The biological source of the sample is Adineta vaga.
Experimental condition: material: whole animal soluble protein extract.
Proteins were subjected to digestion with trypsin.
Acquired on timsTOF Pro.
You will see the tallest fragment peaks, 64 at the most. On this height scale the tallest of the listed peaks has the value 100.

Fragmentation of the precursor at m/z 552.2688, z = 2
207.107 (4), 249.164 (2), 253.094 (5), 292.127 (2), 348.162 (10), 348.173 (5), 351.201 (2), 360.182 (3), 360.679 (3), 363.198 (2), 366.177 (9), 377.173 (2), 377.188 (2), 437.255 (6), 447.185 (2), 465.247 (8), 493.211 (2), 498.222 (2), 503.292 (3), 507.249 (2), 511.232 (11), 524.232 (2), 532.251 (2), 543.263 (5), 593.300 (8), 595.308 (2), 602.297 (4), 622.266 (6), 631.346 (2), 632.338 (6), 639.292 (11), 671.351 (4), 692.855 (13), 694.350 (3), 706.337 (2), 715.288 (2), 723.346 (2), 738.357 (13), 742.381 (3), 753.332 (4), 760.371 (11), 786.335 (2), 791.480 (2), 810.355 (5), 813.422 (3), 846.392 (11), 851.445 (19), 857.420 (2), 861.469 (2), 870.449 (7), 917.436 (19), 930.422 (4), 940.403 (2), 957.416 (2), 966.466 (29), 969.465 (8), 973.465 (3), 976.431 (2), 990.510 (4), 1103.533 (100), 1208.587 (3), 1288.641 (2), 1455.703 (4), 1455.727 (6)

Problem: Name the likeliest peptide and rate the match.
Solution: HDLVQC[+57.0215]GFK
Reliability: almost certain

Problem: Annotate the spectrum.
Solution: y3 +GFK (351.201); y4 +C[+57.0215] (511.232); y5 +Q (639.292); y6 +V (738.357); y7 +L (851.445); y8 +D (966.466); b2 +HD (253.094); b3 +L (366.177); b4 +V (465.247); b5 +Q (593.300); b6 +C[+57.0215] (753.332); b6²⁺ (377.173); b7 +G (810.355); b8 +F (957.416); y5-NH3 (622.266); b3-H2O (348.162); b8-NH3 (940.403); prec-H2O²⁺ (543.263); prec (1103.533)